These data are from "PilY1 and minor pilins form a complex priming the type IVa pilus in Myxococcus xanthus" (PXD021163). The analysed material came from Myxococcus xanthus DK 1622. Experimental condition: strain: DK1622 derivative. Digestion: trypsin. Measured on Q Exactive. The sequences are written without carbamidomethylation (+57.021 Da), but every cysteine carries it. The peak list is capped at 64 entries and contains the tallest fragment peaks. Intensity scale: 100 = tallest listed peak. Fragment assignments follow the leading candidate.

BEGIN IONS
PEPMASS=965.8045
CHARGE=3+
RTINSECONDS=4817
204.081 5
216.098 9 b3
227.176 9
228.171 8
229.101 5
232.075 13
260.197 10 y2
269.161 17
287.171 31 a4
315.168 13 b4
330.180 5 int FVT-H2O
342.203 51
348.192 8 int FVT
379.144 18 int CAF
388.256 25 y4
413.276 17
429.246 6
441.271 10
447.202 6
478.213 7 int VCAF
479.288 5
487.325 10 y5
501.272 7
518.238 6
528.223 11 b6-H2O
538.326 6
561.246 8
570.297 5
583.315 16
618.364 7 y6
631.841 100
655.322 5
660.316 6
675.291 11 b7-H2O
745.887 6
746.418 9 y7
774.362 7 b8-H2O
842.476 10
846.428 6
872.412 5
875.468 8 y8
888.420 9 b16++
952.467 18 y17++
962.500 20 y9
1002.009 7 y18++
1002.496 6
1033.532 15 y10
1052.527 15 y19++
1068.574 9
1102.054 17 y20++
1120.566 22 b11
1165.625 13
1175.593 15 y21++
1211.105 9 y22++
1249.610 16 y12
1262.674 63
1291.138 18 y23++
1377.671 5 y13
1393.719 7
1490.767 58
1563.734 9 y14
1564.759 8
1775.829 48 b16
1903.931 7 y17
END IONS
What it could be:
1. GTGVCAFVTVKPDWQESASEQMVGALK - almost certain
Molecular formula: C126H199N33O41S2
Mass error: -0.9 ppm
Share of listed intensity explained: 46%
Bonds covered: 21 of 26
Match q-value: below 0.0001
Protein match: Acetyl-coenzyme A synthetase (acsA, Q1D030)
Species: Myxococcus xanthus
Further peaks fit a co-eluting peptide: LLDVPMPPPEPVSSPSLR [z=2] - b2 227.176, b3 342.203, b4 441.271, b5 538.326, y8 842.476, y10 1068.574, y11 1165.625, y12 1262.674, y13 1393.719, y14 1490.767